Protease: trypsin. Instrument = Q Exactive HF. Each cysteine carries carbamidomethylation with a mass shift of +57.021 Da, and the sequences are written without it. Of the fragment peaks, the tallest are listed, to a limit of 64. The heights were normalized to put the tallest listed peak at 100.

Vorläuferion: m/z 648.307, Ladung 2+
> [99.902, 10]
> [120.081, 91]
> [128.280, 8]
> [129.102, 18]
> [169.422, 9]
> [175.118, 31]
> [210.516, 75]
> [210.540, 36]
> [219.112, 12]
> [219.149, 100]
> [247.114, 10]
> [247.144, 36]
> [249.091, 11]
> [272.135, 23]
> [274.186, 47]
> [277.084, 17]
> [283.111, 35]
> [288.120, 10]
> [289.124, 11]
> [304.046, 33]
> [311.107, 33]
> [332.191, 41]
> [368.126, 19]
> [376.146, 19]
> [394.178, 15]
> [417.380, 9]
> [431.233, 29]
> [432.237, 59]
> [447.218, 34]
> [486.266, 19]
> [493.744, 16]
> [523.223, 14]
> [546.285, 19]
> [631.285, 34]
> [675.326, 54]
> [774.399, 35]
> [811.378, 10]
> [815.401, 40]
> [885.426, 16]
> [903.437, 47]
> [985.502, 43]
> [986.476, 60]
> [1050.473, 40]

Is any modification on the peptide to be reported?
Yes: oxidation on M1.

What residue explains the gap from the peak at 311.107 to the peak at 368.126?
A residue mass of 57.021, that of glycine (G), matches the observed gap of 57.019.

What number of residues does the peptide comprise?
11 amino acid residues.

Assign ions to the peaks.
175.118 y1 +R, 274.186 y2 +V, 486.266 y4 +PD, 815.401 y7 +SNQ, 985.502 y9 +GL, 311.107 b2 +M[Oxidation]Y, 368.126 b3 +G, 283.111 a2

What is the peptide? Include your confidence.
M[Oxidation]YGLSNQPDVR [0.99]

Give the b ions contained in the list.
b2 and b3.

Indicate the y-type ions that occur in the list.
y1, y2, y4, y7 and y9.